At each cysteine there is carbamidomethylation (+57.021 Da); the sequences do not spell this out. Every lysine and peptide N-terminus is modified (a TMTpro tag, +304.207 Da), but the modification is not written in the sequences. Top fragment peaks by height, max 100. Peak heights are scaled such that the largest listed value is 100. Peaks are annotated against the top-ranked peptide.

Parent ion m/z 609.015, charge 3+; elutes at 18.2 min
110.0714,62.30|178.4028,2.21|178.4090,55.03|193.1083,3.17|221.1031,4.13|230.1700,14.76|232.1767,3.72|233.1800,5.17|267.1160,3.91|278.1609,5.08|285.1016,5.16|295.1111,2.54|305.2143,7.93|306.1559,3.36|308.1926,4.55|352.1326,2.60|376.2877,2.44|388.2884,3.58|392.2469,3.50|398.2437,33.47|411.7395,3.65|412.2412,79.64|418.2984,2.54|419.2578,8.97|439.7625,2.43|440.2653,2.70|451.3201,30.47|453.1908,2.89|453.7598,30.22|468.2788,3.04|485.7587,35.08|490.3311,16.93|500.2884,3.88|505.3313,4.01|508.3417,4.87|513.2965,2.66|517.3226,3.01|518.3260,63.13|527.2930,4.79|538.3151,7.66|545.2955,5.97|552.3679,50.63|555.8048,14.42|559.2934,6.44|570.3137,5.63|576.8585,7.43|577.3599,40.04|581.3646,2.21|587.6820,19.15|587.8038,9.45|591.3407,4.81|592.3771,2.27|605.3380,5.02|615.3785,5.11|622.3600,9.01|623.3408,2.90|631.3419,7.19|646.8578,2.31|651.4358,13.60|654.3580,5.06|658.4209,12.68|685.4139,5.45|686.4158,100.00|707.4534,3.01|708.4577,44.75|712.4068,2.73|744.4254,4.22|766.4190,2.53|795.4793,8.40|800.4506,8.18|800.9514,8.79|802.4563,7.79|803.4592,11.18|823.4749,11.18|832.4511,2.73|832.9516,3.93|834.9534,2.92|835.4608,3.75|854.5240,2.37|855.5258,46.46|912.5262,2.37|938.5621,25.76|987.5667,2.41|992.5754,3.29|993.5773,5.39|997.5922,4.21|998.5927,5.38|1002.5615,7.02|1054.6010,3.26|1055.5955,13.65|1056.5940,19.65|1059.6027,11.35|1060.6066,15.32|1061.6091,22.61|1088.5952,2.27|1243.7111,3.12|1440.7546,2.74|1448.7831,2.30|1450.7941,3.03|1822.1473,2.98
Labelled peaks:
- 110.0714: imm. H
- 267.1160: int(M(ox)F-CO)
- 285.1016: int(HM(ox))
- 295.1111: int(M(ox)F)
- 305.2143: tag ion
- 306.1559: int(PAH)
- 352.1326: int(M(ox)FG)
- 412.2412: b6++
- 419.2578: b2
- 451.3201: y1
- 453.1908: int(PAHM(ox))
- 485.7587: b7++
- 490.3311: a3
- 518.3260: b3
- 538.3151: y7-CH4SO++
- 552.3679: y2
- 559.2934: b8++
- 570.3137: y7++
- 587.6820: parent-CH4SO+++
- 587.8038: b9++
- 615.3785: b4
- 622.3600: y9-CH4SO++
- 651.4358: y3
- 654.3580: y9++
- 658.4209: a5
- 686.4158: b5
- 708.4577: y4
- 795.4793: a6
- 823.4749: b6
- 855.5258: y5
- 938.5621: y6-CH4SO
- 1002.5615: y6
- 1243.7111: y9-CH4SO
Peptide call: GGVPAHM(ox)FGVTK
Est. probability: 0.99
Also possible: none
PTMs: oxidation on M7
Calculated monoisotopic mass: 1824.0213 Da
Bonds covered: 10 of 11
Source protein: Protein ecdysoneless homolog (ECD, O95905)
Residues: 69-80
Precursor neutral mass: 1824.023 Da
Order not shown by the fragments: G1-G2

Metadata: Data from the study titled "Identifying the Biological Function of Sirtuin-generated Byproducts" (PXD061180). The sample derives from Homo sapiens. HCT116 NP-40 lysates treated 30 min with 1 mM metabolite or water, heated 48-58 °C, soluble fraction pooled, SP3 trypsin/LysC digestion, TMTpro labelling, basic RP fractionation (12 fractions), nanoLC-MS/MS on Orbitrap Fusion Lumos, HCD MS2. The sample: strain: HCT116; material: cell lysate; extract: soluble fraction after 48-58 °C heat gradient; multiplexed treatments: water control, O-acetyl-ADP-ribose, ADP-ribose, nicotinamide, NAD, AMP (1 mM each). Digestion of the proteins employed trypsin. The instrument was Orbitrap Fusion Lumos, and the fragmentation method was HCD.